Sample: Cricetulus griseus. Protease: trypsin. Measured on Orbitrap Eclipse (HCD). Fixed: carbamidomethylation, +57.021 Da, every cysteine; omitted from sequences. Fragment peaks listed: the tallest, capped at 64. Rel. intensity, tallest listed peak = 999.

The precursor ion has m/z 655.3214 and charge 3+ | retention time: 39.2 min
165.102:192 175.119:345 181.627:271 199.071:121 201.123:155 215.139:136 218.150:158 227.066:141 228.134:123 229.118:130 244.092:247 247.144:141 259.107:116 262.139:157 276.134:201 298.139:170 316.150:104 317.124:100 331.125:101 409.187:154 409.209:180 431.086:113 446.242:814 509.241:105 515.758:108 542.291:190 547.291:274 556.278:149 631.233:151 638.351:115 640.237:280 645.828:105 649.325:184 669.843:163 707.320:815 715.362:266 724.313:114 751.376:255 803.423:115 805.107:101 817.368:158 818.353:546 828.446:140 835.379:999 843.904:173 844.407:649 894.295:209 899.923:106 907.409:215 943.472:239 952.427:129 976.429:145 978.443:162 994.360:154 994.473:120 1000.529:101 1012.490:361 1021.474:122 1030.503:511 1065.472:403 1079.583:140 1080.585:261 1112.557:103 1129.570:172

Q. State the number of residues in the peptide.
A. Peptide length = 17 residues.

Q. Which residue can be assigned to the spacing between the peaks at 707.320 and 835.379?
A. The step is 128.059; glutamine (Q) has residue mass 128.059 and matches it.

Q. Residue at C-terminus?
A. It is lysine (K).

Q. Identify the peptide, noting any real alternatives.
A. VKTEQELDSVQCTPMAK
ID confidence: 99%

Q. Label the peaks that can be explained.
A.
y2-NH3+	201.123
y2+	218.150
internal VQ	228.134
internal LD	229.118
internal LDS-H2O	298.139
internal LDS	316.150
y7-H2O++	409.187
y4+	446.242
b9++	515.758
y5+	547.291
y6+	707.320
b6+	715.362
y7-H2O+	817.368
y7-NH3+	818.353
b7+	828.446
y7+	835.379
b8+	943.472
b9-H2O+	1012.490
y9+	1021.474
b9+	1030.503
b10+	1129.570

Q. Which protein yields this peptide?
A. Nucleus accumbens-associated protein 1 isoform X1 (Nacc1, A0A9J7FP82), residues 207 to 223 (other genes whose proteins hold it: 1).